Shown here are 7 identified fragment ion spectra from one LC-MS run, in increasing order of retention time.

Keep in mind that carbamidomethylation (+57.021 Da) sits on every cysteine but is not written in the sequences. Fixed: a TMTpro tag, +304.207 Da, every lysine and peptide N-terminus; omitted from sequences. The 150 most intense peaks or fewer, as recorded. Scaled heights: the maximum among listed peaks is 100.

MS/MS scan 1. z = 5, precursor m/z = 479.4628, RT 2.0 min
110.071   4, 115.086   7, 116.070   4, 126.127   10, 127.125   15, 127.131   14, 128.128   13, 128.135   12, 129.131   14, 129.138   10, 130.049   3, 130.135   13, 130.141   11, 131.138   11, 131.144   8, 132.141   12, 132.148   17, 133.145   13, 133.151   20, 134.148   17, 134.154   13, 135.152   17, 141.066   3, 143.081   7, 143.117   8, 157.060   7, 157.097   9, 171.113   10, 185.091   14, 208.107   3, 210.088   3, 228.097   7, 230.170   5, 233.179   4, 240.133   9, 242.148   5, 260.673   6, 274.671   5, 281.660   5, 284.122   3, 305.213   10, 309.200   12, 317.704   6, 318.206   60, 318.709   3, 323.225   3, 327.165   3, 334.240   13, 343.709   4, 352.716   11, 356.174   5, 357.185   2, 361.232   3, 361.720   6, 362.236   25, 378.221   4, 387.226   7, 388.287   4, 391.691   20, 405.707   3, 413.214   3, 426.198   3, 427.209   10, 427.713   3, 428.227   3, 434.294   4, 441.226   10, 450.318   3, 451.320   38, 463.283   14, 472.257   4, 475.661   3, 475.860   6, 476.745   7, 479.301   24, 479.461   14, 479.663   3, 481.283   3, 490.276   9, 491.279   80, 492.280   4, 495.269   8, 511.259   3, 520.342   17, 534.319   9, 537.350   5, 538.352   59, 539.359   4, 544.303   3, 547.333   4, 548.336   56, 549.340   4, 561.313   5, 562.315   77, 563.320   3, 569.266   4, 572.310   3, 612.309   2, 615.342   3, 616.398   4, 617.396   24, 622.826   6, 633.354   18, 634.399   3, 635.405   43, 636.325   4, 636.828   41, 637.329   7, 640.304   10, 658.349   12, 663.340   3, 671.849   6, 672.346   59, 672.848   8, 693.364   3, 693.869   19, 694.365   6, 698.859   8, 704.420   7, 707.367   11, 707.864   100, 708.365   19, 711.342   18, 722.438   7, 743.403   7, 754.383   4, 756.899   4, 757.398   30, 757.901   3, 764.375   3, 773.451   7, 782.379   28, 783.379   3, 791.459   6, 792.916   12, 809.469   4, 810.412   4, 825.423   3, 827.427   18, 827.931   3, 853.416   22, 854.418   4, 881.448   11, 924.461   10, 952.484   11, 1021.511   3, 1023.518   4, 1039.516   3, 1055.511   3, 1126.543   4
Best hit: GEAAAERPGEAAVASSPSK - near certain, 99%
Theoretical neutral mass: 2392.2843 Da; Matched intensity: 70%
Assignments: {"115.086": "int. AA-CO", "126.127": "reporter", "127.125": "reporter", "127.131": "reporter", "128.128": "reporter", "128.135": "reporter", "129.131": "reporter", "129.138": "reporter", "130.135": "reporter", "130.141": "reporter", "131.138": "reporter", "131.144": "reporter", "132.141": "reporter", "132.148": "reporter", "133.145": "reporter", "133.151": "reporter", "134.148": "reporter", "134.154": "reporter", "135.152": "reporter", "143.081": "int. AA", "143.117": "int. AV-CO", "157.097": "int. SP-CO", "171.113": "int. AV", "185.091": "int. SP", "242.148": "int. AAV", "260.673": "y2-H2O²⁺", "284.122": "int. PGE", "305.213": "cleaved tag", "309.200": "y3-H2O²⁺", "318.206": "y3²⁺", "318.709": "y3²⁺ M+1", "334.240": "a1", "352.716": "y4-H2O²⁺", "357.185": "int. AER", "361.720": "y4²⁺", "362.236": "b1", "426.198": "int. PGEAA", "428.227": "int. AAER", "434.294": "y1-NH3", "451.320": "y1", "463.283": "a2", "475.860": "prec-H2O⁵⁺", "479.461": "prec⁵⁺", "479.663": "prec⁵⁺ M+1", "481.283": "y7-H2O²⁺", "491.279": "b2", "492.280": "b2 M+1", "495.269": "b7²⁺", "520.342": "y2-H2O", "534.319": "a3", "538.352": "y2", "539.359": "y2 M+1", "544.303": "b3-H2O", "562.315": "b3", "563.320": "b3 M+1", "572.310": "b9²⁺", "615.342": "b4-H2O", "617.396": "y3-H2O", "633.354": "b4", "635.405": "y3", "636.828": "b10²⁺", "637.329": "b10²⁺ M+1", "663.340": "b11-H2O²⁺", "672.346": "b11²⁺", "672.848": "b11²⁺ M+1", "698.859": "b12-H2O²⁺", "704.420": "y4-H2O", "707.864": "b12²⁺", "708.365": "b12²⁺ M+1", "722.438": "y4", "757.398": "b13²⁺", "757.901": "b13²⁺ M+1", "791.459": "y5-H2O", "792.916": "b14²⁺", "809.469": "y5", "827.427": "b15-H2O²⁺", "827.931": "b15-H2O²⁺ M+1"}

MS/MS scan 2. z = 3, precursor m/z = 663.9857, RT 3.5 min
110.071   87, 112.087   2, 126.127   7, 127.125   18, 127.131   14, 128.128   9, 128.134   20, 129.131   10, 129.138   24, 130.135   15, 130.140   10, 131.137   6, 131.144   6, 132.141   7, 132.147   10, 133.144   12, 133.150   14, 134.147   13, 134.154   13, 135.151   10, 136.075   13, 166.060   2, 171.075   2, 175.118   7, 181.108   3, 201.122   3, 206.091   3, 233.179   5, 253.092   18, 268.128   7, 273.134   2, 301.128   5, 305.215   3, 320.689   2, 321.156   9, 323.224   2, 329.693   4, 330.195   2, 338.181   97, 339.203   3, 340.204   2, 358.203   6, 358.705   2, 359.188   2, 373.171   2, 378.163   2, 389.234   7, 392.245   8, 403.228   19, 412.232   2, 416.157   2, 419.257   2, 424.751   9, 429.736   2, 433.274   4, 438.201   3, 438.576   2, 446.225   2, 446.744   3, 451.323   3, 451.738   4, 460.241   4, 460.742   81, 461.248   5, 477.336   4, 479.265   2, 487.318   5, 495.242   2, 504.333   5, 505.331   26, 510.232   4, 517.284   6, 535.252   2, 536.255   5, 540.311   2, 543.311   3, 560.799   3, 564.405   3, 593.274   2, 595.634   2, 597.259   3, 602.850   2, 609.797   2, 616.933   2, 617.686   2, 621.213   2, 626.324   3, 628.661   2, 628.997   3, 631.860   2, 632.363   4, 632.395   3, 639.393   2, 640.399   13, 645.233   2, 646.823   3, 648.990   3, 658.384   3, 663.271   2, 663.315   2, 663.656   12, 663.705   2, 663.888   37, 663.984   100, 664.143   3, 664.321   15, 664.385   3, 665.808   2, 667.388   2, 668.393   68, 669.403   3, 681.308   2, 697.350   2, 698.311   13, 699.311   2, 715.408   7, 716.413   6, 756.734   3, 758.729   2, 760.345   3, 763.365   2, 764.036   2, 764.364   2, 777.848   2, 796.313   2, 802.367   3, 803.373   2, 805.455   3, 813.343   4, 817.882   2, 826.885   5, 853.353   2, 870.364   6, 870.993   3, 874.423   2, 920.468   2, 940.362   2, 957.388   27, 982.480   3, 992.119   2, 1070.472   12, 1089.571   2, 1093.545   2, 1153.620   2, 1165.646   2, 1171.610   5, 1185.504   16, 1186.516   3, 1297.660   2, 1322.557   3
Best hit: SLYHDISGDTSGDYR - near certain, 99%
Theoretical neutral mass: 1988.9400 Da; Matched intensity: 77%
Assignments: {"110.071": "immonium H", "112.087": "immonium R-NH3", "126.127": "reporter", "127.125": "reporter", "127.131": "reporter", "128.128": "reporter", "128.134": "reporter", "129.131": "reporter", "129.138": "reporter", "130.135": "reporter", "130.140": "reporter", "131.137": "reporter", "131.144": "reporter", "132.141": "reporter", "132.147": "reporter", "133.144": "reporter", "133.150": "reporter", "134.147": "reporter", "134.154": "reporter", "135.151": "reporter", "136.075": "immonium Y", "175.118": "y1", "201.122": "int. IS", "253.092": "int. HD", "273.134": "int. YH-CO", "301.128": "int. YH", "305.215": "cleaved tag", "321.156": "y2-NH3", "338.181": "y2", "373.171": "int. DISG", "392.245": "b1", "403.228": "b4²⁺", "416.157": "int. YHD", "451.738": "b5-H2O²⁺", "460.742": "b5²⁺", "461.248": "b5²⁺ M+1", "477.336": "a2", "487.318": "b2-H2O", "505.331": "b2", "510.232": "y4", "517.284": "b6²⁺", "560.799": "b7²⁺", "597.259": "y5", "640.399": "a3", "646.823": "b9²⁺", "663.984": "prec³⁺", "664.321": "prec³⁺ M+1", "668.393": "b3", "697.350": "b10²⁺", "698.311": "y6", "699.311": "y6 M+1", "796.313": "y7-NH3", "805.455": "b4", "813.343": "y7", "817.882": "b13-H2O²⁺", "826.885": "b13²⁺", "870.364": "y8", "920.468": "b5", "940.362": "y9-NH3", "957.388": "y9", "1070.472": "y10", "1185.504": "y11", "1186.516": "y11 M+1", "1322.557": "y12"}

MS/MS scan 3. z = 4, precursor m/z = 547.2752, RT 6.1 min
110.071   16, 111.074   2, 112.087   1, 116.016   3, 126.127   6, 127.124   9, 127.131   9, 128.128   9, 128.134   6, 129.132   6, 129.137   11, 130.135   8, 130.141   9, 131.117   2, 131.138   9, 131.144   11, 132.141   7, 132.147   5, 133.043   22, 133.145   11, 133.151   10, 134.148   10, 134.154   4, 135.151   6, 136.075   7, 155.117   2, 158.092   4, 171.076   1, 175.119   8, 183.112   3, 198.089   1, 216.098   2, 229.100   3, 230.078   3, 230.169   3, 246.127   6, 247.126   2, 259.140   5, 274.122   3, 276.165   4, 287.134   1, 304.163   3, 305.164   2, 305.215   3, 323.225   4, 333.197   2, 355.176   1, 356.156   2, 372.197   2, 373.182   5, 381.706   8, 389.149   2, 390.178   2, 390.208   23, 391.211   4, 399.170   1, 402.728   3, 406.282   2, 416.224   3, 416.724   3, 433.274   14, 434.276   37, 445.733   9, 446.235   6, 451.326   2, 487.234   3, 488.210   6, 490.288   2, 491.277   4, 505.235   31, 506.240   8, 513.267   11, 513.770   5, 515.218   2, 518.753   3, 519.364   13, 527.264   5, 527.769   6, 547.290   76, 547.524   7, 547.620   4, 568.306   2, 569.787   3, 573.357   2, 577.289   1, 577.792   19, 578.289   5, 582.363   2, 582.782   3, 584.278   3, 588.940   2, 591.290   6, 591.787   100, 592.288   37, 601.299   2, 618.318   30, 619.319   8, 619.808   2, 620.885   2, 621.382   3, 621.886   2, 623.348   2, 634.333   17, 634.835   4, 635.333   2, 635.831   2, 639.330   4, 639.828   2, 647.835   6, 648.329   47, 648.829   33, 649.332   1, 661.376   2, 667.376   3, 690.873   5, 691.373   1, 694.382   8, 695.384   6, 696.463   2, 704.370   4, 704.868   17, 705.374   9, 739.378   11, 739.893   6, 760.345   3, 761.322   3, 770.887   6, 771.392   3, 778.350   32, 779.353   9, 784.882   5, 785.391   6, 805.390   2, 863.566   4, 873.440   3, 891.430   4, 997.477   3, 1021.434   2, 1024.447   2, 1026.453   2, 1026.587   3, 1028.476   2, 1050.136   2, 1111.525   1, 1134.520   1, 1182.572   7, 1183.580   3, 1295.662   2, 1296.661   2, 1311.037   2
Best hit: ADRDQYELLCLDNTR - near certain, 99%
Theoretical neutral mass: 2185.0758 Da; Matched intensity: 63%
Assignments: {"112.087": "immonium R-NH3", "126.127": "reporter", "127.124": "reporter", "127.131": "reporter", "128.128": "reporter", "128.134": "reporter", "129.132": "reporter", "129.137": "reporter", "130.135": "reporter", "130.141": "reporter", "131.138": "reporter", "131.144": "reporter", "132.141": "reporter", "132.147": "reporter", "133.043": "immonium C(cam)", "133.145": "reporter", "133.151": "reporter", "134.148": "reporter", "134.154": "reporter", "135.151": "reporter", "136.075": "immonium Y", "158.092": "y1-NH3", "175.119": "y1", "198.089": "int. NT-H2O", "216.098": "int. NT", "230.078": "int. DN", "246.127": "int. LC-CO", "259.140": "y2-NH3", "274.122": "int. LC", "276.165": "y2", "305.215": "cleaved tag", "372.197": "y3-H2O", "373.182": "y3-NH3", "381.706": "b4²⁺", "389.149": "int. CLD", "390.208": "y3", "391.211": "y3 M+1", "445.733": "b5²⁺", "446.235": "b5²⁺ M+1", "488.210": "y4-NH3", "491.277": "b2", "505.235": "y4", "506.240": "y4 M+1", "515.218": "int. DRDQ", "518.753": "b6-NH3²⁺", "527.264": "b6²⁺", "527.769": "b6²⁺ M+1", "582.782": "b7-H2O²⁺", "591.787": "b7²⁺", "592.288": "b7²⁺ M+1", "618.318": "y5", "619.319": "y5 M+1", "639.330": "b8-H2O²⁺", "639.828": "b8-H2O²⁺ M+1", "648.329": "b8²⁺", "648.829": "b8²⁺ M+1", "649.332": "b8²⁺ M+2", "704.868": "b9²⁺", "705.374": "b9²⁺ M+1", "760.345": "y6-H2O", "761.322": "y6-NH3", "778.350": "y6", "779.353": "y6 M+1", "784.882": "b10²⁺", "873.440": "b5-NH3", "891.430": "y7", "997.477": "b14-H2O²⁺", "1182.572": "b7", "1183.580": "b7 M+1", "1295.662": "b8", "1296.661": "b8 M+1"}

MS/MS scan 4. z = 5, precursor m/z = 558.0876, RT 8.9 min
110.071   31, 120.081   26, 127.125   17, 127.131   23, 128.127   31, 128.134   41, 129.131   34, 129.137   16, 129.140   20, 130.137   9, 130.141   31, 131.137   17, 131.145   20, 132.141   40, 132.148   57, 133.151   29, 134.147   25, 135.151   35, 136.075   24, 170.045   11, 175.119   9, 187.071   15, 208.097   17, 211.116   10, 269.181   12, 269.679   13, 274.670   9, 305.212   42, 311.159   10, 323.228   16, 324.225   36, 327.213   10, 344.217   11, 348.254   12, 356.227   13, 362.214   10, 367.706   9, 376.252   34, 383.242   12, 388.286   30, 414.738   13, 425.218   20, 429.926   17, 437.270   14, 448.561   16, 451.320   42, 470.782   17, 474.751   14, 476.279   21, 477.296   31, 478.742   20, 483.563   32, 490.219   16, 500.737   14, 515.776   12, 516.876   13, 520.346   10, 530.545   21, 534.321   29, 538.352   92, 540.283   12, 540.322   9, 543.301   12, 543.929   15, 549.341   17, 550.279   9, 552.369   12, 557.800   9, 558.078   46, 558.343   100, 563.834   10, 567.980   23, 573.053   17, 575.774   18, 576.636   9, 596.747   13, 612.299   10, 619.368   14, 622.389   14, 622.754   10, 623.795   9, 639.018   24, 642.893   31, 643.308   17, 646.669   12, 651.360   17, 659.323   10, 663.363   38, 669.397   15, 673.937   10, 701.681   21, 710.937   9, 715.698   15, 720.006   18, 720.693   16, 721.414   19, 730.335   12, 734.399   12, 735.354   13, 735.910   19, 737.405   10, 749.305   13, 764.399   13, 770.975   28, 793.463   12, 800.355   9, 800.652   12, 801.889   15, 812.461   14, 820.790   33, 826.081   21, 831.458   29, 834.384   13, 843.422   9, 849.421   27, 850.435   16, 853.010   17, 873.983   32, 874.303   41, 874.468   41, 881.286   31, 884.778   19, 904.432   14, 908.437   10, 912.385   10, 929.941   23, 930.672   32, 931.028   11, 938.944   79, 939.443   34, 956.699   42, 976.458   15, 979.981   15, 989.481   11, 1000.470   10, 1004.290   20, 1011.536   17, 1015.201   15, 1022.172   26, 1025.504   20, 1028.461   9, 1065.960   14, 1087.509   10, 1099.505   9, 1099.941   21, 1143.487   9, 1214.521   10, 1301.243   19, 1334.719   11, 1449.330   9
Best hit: ATGEADVEFVTHEDAVAAMSK - near certain, 99%
Theoretical neutral mass: 2785.4090 Da; Matched intensity: 35%
Assignments: {"110.071": "immonium H", "120.081": "immonium F", "127.125": "reporter", "127.131": "reporter", "128.127": "reporter", "128.134": "reporter", "129.131": "reporter", "129.137": "reporter", "129.140": "reporter", "130.137": "reporter", "130.141": "reporter", "131.137": "reporter", "131.145": "reporter", "132.141": "reporter", "132.148": "reporter", "133.151": "reporter", "134.147": "reporter", "135.151": "reporter", "269.679": "y2²⁺", "305.212": "cleaved tag", "348.254": "a1", "376.252": "b1", "451.320": "y1", "477.296": "b2", "520.346": "y2-H2O", "534.321": "b3", "538.352": "y2", "540.283": "y8-NH3²⁺", "646.669": "y15³⁺", "663.363": "b4", "669.397": "y3", "734.399": "b5", "793.463": "y5-H2O", "849.421": "b6", "929.941": "b15-H2O²⁺", "938.944": "b15²⁺", "939.443": "b15²⁺ M+1"}

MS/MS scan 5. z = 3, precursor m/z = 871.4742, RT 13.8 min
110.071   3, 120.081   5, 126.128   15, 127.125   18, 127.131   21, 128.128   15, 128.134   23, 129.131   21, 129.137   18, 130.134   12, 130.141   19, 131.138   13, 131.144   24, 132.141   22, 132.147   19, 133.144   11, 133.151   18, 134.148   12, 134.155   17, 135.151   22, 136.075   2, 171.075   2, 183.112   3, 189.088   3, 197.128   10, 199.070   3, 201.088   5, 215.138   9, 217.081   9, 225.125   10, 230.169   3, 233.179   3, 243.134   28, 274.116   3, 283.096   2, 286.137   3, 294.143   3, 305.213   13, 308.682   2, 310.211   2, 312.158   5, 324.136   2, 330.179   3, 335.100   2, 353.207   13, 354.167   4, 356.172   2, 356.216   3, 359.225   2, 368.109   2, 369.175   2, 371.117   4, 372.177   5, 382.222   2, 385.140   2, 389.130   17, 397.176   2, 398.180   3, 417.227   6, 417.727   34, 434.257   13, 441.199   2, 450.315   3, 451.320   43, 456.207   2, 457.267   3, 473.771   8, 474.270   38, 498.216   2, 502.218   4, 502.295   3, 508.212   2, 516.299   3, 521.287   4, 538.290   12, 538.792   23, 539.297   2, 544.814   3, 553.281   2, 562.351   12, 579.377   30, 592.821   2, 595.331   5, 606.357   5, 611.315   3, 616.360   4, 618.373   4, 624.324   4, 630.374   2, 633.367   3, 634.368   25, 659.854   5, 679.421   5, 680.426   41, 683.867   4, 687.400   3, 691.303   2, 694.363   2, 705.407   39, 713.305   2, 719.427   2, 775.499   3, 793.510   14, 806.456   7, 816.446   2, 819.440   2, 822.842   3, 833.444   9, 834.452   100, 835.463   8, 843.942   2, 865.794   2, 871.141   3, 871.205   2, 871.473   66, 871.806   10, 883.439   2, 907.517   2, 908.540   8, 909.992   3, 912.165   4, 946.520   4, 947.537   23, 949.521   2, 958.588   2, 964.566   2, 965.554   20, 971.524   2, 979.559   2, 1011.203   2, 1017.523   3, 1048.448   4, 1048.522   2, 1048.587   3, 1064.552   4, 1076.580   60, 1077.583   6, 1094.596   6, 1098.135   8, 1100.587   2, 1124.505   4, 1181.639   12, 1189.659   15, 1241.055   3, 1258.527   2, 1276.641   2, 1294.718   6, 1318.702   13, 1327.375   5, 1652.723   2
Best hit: ESLAELELELSEGDITQK - near certain, 99%
Theoretical neutral mass: 2611.4089 Da; Matched intensity: 76%
Assignments: {"126.128": "reporter", "127.125": "reporter", "127.131": "reporter", "128.128": "reporter", "128.134": "reporter", "129.131": "reporter", "129.137": "reporter", "130.134": "reporter", "130.141": "reporter", "131.138": "reporter", "131.144": "reporter", "132.141": "reporter", "132.147": "reporter", "133.144": "reporter", "133.151": "reporter", "134.148": "reporter", "134.155": "reporter", "135.151": "reporter", "189.088": "int. SE-CO", "197.128": "int. IT-H2O", "199.070": "int. SE-H2O", "201.088": "int. AE", "215.138": "int. IT", "217.081": "int. SE", "225.125": "int. EL-H2O", "243.134": "int. EL", "286.137": "int. GDI", "305.213": "cleaved tag", "354.167": "int. ELE-H2O", "356.216": "int. LEL", "372.177": "int. ELE", "389.130": "int. SEGD", "434.257": "b1", "451.320": "y1", "521.287": "b2", "538.792": "y7-H2O²⁺", "539.297": "y7-H2O²⁺ M+1", "562.351": "y2-NH3", "579.377": "y2", "616.360": "b3-H2O", "634.368": "b3", "680.426": "y3", "687.400": "b4-H2O", "705.407": "b4", "775.499": "y4-H2O", "793.510": "y4", "806.456": "a5", "816.446": "b5-H2O", "833.444": "y12²⁺", "834.452": "b5", "835.463": "b5 M+1", "865.794": "prec-NH3³⁺", "871.473": "prec³⁺", "871.806": "prec³⁺ M+1", "908.540": "y5", "947.537": "b6", "965.554": "y6", "1048.587": "a7", "1076.580": "b7", "1077.583": "b7 M+1", "1094.596": "y7", "1181.639": "y8", "1189.659": "b8", "1294.718": "y9", "1318.702": "b9"}

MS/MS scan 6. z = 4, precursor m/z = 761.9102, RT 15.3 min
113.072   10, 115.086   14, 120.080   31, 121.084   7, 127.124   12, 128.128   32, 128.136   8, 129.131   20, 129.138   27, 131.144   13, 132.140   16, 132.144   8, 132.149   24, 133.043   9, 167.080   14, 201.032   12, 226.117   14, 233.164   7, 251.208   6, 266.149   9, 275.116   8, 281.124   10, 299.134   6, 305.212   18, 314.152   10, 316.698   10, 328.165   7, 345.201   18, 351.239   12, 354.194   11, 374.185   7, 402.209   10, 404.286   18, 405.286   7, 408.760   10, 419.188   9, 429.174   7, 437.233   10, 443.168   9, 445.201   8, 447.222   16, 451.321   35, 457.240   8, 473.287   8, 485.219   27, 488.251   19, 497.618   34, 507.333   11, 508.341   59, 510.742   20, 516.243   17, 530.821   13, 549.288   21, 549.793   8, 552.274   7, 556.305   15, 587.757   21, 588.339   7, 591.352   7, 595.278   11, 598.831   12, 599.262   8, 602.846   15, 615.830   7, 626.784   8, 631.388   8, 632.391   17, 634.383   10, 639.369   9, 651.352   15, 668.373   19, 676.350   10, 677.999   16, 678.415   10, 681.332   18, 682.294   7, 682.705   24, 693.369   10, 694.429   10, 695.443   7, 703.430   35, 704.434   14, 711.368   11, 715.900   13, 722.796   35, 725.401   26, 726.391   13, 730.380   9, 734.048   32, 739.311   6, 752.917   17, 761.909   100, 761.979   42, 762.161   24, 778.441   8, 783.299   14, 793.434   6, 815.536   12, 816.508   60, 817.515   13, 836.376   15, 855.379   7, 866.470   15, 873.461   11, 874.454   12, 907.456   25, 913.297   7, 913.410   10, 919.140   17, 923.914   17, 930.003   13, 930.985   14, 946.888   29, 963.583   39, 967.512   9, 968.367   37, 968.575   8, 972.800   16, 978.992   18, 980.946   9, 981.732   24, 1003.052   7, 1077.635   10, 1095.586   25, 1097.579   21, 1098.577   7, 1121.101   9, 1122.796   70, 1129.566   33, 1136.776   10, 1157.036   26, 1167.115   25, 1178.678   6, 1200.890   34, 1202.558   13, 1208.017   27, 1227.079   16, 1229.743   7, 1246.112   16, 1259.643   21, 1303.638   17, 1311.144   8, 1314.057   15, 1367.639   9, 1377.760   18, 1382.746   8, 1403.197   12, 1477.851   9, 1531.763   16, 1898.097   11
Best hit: VLDALFPCVQGGTTAIPGAFGCGK - very likely, 90%
Theoretical neutral mass: 3043.6120 Da; Matched intensity: 34%
Assignments: {"120.080": "immonium F", "121.084": "immonium F M+1", "127.124": "reporter", "128.128": "reporter", "128.136": "reporter", "129.131": "reporter", "129.138": "reporter", "131.144": "reporter", "132.140": "reporter", "132.144": "reporter", "132.149": "reporter", "133.043": "immonium C(cam)", "226.117": "int. PGA", "305.212": "cleaved tag", "404.286": "b1", "405.286": "b1 M+1", "447.222": "int. DALF", "451.321": "y1", "485.219": "int. PCVQ", "508.341": "y2", "549.288": "y8²⁺", "549.793": "y8²⁺ M+1", "599.262": "int. PCVQGG", "632.391": "b3", "651.352": "y3-NH3", "668.373": "y3", "703.430": "b4", "704.434": "b4 M+1", "725.401": "y4", "761.909": "prec⁴⁺", "762.161": "prec⁴⁺ M+1", "816.508": "b5", "817.515": "b5 M+1", "963.583": "b6", "1097.579": "y8", "1098.577": "y8 M+1", "1382.746": "y11"}

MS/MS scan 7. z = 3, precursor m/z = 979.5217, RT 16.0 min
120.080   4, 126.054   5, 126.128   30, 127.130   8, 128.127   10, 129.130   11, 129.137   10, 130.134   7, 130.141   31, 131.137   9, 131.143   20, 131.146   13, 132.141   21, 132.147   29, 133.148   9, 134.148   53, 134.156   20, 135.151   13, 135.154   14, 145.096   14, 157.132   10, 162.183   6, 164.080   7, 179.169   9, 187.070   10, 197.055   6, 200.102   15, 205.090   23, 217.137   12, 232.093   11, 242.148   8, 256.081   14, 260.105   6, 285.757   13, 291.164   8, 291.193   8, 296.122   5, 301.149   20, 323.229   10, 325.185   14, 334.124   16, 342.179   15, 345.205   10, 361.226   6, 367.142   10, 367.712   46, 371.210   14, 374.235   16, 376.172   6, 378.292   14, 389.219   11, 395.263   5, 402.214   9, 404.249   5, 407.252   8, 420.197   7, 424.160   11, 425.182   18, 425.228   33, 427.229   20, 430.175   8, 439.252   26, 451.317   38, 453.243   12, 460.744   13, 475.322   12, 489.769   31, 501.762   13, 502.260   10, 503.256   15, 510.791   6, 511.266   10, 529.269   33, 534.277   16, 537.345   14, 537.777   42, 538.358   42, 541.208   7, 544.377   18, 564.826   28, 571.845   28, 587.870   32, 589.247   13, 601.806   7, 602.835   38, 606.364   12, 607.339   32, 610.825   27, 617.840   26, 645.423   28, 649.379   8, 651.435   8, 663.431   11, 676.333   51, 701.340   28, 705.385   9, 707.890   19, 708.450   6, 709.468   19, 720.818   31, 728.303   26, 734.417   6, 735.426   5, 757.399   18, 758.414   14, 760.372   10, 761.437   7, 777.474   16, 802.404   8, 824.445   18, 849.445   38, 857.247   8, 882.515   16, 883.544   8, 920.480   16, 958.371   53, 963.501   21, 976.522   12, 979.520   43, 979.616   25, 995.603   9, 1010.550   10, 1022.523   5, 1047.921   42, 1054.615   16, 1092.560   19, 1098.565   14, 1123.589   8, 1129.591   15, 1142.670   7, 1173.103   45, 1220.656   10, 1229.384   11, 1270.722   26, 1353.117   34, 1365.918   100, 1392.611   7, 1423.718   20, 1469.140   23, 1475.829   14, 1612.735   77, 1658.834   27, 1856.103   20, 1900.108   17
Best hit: VAMQDATAQMAMLQFISSGLSK - very likely, 90%
Theoretical neutral mass: 2935.5467 Da; Matched intensity: 25%
Assignments: {"120.080": "immonium F", "126.128": "reporter", "127.130": "reporter", "128.127": "reporter", "129.130": "reporter", "129.137": "reporter", "130.134": "reporter", "130.141": "reporter", "131.137": "reporter", "131.143": "reporter", "131.146": "reporter", "132.141": "reporter", "132.147": "reporter", "133.148": "reporter", "134.148": "reporter", "134.156": "reporter", "135.151": "reporter", "135.154": "reporter", "451.317": "y1", "475.322": "b2", "538.358": "y2", "571.845": "y8²⁺", "606.364": "b3", "651.435": "y3", "708.450": "y4", "734.417": "b4", "735.426": "b4 M+1", "777.474": "y5-H2O", "849.445": "b5", "882.515": "y6", "920.480": "b6", "979.520": "prec³⁺", "995.603": "y7", "1092.560": "b8", "1142.670": "y8", "1270.722": "y9"}

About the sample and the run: Material from Homo sapiens was analysed. Conditions of this sample: run type: fraction series; material: spinal cord tissue; extract: high-pH reversed-phase peptide fraction; fraction: 55. The sample was digested using trypsin. For these measurements the instrument was Orbitrap Astral and fragmentation was done by HCD.